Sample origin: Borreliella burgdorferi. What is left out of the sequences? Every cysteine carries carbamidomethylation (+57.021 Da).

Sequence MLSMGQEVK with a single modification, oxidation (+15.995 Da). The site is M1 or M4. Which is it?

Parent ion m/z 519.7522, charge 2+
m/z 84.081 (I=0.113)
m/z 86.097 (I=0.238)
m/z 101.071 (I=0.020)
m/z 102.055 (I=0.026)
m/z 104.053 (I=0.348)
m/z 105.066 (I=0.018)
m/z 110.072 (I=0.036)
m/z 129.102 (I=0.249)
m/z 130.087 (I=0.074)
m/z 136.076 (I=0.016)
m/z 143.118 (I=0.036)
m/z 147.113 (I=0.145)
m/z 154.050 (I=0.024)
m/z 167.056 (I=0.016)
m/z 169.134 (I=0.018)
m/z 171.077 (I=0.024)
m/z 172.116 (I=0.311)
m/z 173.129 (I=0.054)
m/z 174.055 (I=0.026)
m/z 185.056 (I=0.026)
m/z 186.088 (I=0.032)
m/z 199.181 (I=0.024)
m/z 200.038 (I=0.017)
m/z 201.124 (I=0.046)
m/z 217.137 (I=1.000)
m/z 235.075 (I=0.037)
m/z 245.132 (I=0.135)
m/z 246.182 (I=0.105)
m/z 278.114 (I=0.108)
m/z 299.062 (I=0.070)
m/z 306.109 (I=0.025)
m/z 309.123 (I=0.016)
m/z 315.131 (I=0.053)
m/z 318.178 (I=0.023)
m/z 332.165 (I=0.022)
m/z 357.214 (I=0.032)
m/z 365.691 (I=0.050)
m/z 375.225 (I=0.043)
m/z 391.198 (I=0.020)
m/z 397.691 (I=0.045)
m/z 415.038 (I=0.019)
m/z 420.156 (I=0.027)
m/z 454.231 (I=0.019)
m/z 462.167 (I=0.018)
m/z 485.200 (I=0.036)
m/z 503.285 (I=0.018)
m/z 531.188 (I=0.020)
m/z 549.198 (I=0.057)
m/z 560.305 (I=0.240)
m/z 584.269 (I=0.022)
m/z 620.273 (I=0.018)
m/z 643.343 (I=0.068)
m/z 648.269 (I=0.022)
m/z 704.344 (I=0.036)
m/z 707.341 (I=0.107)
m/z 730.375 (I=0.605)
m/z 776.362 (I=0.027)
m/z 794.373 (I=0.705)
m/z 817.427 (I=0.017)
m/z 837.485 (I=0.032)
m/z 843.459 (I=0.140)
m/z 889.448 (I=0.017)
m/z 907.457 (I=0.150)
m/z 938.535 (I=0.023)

site: M4 | peptide: MLSM(ox)GQEVK. The ion evidence from b2 at 245.132, y7 at 794.373 and y8 at 907.457 matches a modified M4 and not a modification on M1.

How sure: 99%
Fragment ions:
147.113 → y1
246.182 → y2
375.225 → y3
503.285 → y4
560.305 → y5
707.341 → y6
794.373 → y7
397.691 → y7²⁺
907.457 → y8
454.231 → y8²⁺
245.132 → b2
332.165 → b3
129.102 → y1-H2O
130.087 → y1-NH3
357.214 → y3-H2O
643.343 → y6-CH4SO
730.375 → y7-CH4SO
776.362 → y7-H2O
365.691 → y7-CH4SO²⁺
843.459 → y8-CH4SO
889.448 → y8-H2O
217.137 → a2
173.129 → int. LS-CO
186.088 → int. GQ
201.124 → int. LS
235.075 → int. SM(ox)
315.131 → int. GQE
420.156 → int. SM(ox)GQ
462.167 → int. M(ox)GQE
84.081 → imm(K-NH3)
86.097 → imm(L/I)
101.071 → imm(Q)
102.055 → imm(E)
104.053 → imm(M)